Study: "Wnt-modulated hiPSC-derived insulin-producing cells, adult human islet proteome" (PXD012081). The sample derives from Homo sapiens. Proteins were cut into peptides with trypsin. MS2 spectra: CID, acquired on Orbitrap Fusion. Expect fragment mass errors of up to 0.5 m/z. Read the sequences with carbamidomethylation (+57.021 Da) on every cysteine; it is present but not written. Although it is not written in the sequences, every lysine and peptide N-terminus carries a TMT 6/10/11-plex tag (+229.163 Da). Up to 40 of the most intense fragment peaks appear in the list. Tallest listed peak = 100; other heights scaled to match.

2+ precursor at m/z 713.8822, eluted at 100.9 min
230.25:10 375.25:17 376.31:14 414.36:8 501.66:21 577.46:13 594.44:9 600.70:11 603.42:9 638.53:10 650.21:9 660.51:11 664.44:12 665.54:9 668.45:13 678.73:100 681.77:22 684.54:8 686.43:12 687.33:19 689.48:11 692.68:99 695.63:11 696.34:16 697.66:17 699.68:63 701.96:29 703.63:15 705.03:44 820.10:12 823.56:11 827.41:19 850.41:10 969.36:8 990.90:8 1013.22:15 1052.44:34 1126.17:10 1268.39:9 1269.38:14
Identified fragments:
375.25 → y3
650.21 → y5
850.41 → y7
414.36 → b2
577.46 → b3
664.44 → b4
1052.44 → b7
705.03 → parent-18^2+
Best candidate: AIYSLCDLSR
P(correct): 99%
Other possibilities: none in contention
Modifications: only the fixed ones | Bond coverage: 5 of 9 | Neutral mass: 1425.750 Da